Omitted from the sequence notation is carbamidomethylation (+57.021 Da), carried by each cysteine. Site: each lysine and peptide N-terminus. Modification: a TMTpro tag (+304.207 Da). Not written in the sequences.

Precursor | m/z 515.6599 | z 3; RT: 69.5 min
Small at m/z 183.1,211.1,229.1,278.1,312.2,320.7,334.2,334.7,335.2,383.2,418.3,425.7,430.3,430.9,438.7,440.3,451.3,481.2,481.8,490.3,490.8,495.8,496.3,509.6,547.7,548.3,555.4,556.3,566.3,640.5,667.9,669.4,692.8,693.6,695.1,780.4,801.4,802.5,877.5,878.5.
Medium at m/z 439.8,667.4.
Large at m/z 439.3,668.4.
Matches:
  LHIPITDK 99%
Mods: only the fixed ones; Molecular formula: C59[13C]14H123N13[15N]4O18; Calculated mass: 1543.9583 Da; Intensity explained: 75%; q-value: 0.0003
Assigned peaks:
ion	m/z
b2++	278.1
b4++	383.2
y5-H2O++	430.3
y5++	439.3
y1	451.3
b6++	490.3
y6++	495.8
precursor-H2O+++	509.6
b7++	547.7
b2	555.4
b2 isotope	556.3
y2	566.3
a3	640.5
y3	667.4
b3	668.4
b3 isotope	669.4
y5	877.5

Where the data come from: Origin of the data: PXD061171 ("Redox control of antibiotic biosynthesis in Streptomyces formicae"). The sample material stems from Streptomyces formicae. The peptides come from proteins digested with trypsin. Fragmentation was carried out by CID, with Orbitrap Eclipse as the instrument. Low-resolution MS/MS; allow 0.5 m/z on fragment masses.